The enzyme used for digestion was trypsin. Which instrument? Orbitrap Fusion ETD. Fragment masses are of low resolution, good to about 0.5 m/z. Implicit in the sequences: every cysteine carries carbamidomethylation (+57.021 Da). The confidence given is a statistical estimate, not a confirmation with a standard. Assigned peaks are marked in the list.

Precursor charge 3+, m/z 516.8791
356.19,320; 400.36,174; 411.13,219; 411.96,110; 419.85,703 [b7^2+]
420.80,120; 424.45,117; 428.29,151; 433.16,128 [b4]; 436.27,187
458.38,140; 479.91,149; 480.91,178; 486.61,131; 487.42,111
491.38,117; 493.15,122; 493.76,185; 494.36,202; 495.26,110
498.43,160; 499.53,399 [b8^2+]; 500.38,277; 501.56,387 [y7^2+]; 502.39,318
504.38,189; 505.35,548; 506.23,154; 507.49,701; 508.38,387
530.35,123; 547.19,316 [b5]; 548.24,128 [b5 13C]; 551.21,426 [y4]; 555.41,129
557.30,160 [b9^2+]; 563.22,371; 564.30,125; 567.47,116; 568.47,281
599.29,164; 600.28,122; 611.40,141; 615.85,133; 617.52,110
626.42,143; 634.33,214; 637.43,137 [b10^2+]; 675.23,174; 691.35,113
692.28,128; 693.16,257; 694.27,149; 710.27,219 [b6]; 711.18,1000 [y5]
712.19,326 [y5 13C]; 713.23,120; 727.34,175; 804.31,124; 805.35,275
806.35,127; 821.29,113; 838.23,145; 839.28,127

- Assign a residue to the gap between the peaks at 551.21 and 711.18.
  Difference 159.97, in line with cysteine (C) with carbamidomethylation (residue mass 160.03).

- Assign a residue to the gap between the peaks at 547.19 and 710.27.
  The interval measures 163.08 and matches tyrosine (Y), residue mass 163.06.

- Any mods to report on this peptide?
  No, none.

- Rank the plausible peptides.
  FGLDNYQCDCTR, probability 0.99